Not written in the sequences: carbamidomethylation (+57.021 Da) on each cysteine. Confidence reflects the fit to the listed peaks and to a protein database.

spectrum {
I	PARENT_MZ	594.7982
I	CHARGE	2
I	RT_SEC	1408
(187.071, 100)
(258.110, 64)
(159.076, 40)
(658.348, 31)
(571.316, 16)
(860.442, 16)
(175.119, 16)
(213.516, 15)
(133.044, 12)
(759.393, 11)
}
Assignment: DAAATTSPEVAR, 99%
Formula: C48H81N15O20
Precursor mass error: +3.0 ppm
Share of listed intensity explained: 92%
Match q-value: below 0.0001
Measured neutral mass: 1187.582 Da
Residues the ladder does not order: D1-A2, P8-A11
Labelled peaks: 187.071 = b2, 258.110 = b3, 159.076 = a2, 658.348 = y6, 571.316 = y5, 860.442 = y8, 175.119 = y1, 759.393 = y7

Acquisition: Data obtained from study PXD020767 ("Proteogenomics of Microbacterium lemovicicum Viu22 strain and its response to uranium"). The sample under study is from Microbacterium sp. LEw-1055. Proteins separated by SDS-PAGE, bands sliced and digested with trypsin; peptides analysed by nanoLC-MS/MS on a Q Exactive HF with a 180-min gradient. Conditions of this sample: strain: Viu22. Cleavage enzyme: trypsin. The mass spectrometer used for acquisition was Q Exactive HF.